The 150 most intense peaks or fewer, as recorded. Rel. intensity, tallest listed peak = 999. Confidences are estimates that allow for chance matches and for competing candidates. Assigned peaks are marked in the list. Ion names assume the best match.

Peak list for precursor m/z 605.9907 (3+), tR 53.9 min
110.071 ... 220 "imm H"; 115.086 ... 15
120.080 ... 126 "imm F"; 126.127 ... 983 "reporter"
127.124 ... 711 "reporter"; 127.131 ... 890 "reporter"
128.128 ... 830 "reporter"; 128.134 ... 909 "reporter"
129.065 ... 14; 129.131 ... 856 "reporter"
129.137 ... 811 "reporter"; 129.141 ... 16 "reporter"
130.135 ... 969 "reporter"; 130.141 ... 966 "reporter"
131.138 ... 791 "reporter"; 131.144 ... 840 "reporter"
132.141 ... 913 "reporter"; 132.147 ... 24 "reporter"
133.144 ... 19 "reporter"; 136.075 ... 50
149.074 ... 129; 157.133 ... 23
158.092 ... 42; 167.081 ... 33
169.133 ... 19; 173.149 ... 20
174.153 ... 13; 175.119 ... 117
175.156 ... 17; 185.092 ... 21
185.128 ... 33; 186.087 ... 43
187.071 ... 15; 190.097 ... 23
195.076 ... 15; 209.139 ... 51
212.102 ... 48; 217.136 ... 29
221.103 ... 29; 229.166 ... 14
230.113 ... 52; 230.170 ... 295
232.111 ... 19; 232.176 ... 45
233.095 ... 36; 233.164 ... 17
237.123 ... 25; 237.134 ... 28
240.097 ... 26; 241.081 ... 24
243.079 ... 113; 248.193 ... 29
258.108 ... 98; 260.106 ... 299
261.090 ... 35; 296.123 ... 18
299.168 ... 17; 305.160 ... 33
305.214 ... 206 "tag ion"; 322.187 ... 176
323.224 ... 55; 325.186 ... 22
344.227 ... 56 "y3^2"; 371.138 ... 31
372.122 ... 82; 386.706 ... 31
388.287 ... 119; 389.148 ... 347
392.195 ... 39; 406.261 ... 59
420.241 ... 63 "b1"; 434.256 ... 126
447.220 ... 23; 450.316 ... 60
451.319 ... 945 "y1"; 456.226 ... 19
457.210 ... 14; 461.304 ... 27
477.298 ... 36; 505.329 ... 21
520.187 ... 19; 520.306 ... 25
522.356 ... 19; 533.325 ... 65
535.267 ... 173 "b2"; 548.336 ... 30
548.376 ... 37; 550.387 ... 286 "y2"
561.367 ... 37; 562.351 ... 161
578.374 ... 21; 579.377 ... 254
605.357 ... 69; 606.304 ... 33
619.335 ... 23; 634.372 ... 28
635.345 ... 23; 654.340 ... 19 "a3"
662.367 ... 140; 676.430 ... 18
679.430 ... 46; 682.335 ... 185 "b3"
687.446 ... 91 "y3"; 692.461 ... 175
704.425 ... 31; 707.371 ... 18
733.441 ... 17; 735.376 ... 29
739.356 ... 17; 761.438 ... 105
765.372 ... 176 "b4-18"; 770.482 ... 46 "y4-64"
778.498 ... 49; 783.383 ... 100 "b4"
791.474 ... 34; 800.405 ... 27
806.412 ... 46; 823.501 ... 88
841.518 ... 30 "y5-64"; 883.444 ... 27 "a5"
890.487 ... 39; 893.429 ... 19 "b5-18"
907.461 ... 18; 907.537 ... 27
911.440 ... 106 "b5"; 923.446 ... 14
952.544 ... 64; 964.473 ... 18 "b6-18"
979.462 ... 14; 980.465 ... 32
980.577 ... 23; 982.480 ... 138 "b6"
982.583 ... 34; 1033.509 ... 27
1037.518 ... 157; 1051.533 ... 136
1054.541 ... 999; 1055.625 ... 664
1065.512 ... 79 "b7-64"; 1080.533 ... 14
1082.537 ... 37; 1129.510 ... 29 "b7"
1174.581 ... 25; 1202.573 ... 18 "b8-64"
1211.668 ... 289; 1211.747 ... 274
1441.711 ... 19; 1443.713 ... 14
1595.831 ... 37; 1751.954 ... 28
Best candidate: (+304.21)-DDFTQAM(+15.99)HVK(+304.21) (confidence 99%)
Monoisotopic mass: 1814.9482 Da | Intensity explained: 63% | From protein: Leucine-rich PPR motif-containing protein, mitochondrial (Lrpprc, Q6PB66) | Species: Mus musculus | Precursor neutral mass: 1814.950 Da | Order taken from the database: none

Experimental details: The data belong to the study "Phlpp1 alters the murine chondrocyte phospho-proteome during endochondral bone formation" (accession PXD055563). Sample species: Mus musculus. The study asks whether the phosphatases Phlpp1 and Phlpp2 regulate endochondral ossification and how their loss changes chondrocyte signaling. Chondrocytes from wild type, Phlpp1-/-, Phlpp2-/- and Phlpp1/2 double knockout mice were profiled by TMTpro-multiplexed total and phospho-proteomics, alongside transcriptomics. Sample details: material: chondrocytes; extract: total protein (unenriched); fraction: 10. Proteins were digested with trypsin. The mass spectrometer was Orbitrap Fusion Lumos.